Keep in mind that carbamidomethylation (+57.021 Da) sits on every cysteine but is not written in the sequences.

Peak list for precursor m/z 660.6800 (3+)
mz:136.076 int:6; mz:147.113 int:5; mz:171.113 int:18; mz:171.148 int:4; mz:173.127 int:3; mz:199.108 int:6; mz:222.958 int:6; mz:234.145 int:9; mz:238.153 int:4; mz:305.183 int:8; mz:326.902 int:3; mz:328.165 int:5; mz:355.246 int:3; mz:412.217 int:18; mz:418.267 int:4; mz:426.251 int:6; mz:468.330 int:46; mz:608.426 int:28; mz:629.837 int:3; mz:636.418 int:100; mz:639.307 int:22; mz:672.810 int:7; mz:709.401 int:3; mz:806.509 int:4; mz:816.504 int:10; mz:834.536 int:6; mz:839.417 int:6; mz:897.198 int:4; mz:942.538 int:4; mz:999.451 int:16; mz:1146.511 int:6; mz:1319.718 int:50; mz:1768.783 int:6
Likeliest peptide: RVVIPAPTFCEYELASK (high, 99%)
Elemental formula: C90H142N22O26S
Share of listed intensity explained: 65%
Bond coverage: 10 of 16
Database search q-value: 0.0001
Protein: Aminotransferase (NVIE_024330, A0A060HMI5)
Location: 99-115
Species: Nitrososphaera viennensis
Residues the ladder does not order: R1-V3, P5-A6, P7-T8, E11-E13
Assigned peaks: b6 636.418; b4 468.330; a6 608.426; internal PT-CO 171.113; y8 999.451; b8-H2O 816.504; y2 234.145; y3 305.183; y11++ 672.810; y7 839.417; imm. Y 136.076; y9 1146.511; internal PT 199.108; y1 147.113; y4 418.267; b3 355.246

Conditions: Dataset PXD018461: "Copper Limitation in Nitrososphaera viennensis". The sample derives from Nitrososphaera viennensis EN76. Sample details: strain: EN76; material: cells; treatment: copper limitation (TETA chelator); time: 13 days; extract: TRIzol protein extract. Cleaved with trypsin. Data acquired on Q Exactive Plus. Fragment m/z values are singly charged equivalents where a charge could be assigned, and as recorded otherwise.